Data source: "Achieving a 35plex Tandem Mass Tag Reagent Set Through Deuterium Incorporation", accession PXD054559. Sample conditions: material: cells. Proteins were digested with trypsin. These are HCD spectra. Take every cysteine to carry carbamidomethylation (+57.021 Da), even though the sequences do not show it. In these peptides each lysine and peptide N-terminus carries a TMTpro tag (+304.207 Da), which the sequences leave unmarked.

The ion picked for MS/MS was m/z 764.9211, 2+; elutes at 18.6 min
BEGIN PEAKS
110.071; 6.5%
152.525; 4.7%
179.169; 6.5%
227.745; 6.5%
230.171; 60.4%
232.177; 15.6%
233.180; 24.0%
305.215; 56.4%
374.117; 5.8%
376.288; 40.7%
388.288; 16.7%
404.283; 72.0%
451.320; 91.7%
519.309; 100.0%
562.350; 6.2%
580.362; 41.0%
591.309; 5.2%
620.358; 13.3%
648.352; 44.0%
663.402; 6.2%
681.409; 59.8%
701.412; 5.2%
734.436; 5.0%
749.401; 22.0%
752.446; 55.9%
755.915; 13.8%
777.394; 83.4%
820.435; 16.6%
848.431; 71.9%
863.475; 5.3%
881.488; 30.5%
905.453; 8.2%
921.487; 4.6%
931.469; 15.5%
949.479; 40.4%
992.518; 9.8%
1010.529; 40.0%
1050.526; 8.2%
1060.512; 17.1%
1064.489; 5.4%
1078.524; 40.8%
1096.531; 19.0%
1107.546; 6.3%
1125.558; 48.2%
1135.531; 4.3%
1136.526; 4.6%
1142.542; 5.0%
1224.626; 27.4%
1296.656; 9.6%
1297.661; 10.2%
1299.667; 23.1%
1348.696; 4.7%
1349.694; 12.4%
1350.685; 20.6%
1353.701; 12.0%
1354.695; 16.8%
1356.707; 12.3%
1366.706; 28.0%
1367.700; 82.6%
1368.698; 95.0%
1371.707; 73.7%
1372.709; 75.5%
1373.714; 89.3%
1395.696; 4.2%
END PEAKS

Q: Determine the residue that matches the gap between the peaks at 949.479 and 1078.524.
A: The separation is 129.045, consistent with glutamate (E) at residue mass 129.043.

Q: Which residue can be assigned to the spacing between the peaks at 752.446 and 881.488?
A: Between the peaks lies a gap of 129.042, matching glutamate (E), for which the residue mass is 129.043.

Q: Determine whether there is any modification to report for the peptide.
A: None to report.

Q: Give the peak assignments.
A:
| m/z | ion |
|---|---|
| 305.215 | intact tag |
| 374.117 | int(DEE) |
| 376.288 | a1 |
| 404.283 | b1 |
| 451.320 | y1 |
| 519.309 | b2 |
| 562.350 | y2-H2O |
| 580.362 | y2 |
| 620.358 | a3 |
| 648.352 | b3 |
| 663.402 | y3-H2O |
| 681.409 | y3 |
| 734.436 | y4-H2O |
| 749.401 | a4 |
| 752.446 | y4 |
| 755.915 | p-H2O++ |
| 777.394 | b4 |
| 820.435 | a5 |
| 848.431 | b5 |
| 863.475 | y5-H2O |
| 881.488 | y5 |
| 921.487 | a6 |
| 931.469 | b6-H2O |
| 949.479 | b6 |
| 992.518 | y6-H2O |
| 1010.529 | y6 |
| 1050.526 | a7 |
| 1060.512 | b7-H2O |
| 1078.524 | b7 |
| 1107.546 | y7-H2O |
| 1125.558 | y7 |

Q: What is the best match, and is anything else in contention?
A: VDEEATEK [0.99]

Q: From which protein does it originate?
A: Tyrosine-protein kinase BAZ1B (BAZ1B, Q9UIG0), residues 143 to 150.